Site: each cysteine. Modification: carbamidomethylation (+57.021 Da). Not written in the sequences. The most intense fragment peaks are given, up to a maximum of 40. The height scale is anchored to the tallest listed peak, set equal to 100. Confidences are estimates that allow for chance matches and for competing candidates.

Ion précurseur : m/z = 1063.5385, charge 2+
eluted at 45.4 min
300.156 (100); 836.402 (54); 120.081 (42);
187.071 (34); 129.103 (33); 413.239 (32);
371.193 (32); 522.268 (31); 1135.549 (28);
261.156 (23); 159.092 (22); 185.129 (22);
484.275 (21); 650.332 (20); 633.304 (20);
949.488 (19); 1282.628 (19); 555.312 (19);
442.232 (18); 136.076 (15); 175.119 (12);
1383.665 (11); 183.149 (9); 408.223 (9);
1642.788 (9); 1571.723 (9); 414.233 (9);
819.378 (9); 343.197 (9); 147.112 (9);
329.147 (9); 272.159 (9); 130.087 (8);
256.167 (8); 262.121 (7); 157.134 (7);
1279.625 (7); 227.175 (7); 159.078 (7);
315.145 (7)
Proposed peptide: AMLVARTTFGEIWQNFNK, very likely
Mods: none | Formula: C97H148N26O26S | Theoretical neutral mass: 2125.0779 Da | Precursor mass error: -7.3 ppm | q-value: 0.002 | Measured neutral mass: 2125.062 Da | Peptide ends: one end was not made by the enzyme | Stretches of unproven order: A1-T7, G10-E11
Fragment matches:
* 120.081 = Imm-F
* 129.103 = y1-H2O
* 130.087 = y1-NH3
* 147.112 = y1
* 159.078 = int. GE-CO
* 159.092 = Imm-W
* 187.071 = int. GE
* 261.156 = y2
* 300.156 = int. GEI
* 315.145 = int. WQ
* 408.223 = y3
* 522.268 = y4
* 633.304 = y5-NH3
* 650.332 = y5
* 819.378 = y6-NH3
* 836.402 = y6
* 949.488 = y7
* 1135.549 = y9
* 1282.628 = y10
* 1383.665 = y11

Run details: The sample analysed here came from Corallium rubrum. Experimental condition: material: sclerites; extract: insoluble organic matrix (acetic acid insoluble); setting: aquarium-cultured colonies, 18 °C seawater. Digest: trypsin. Spectrometer: Q Exactive HF.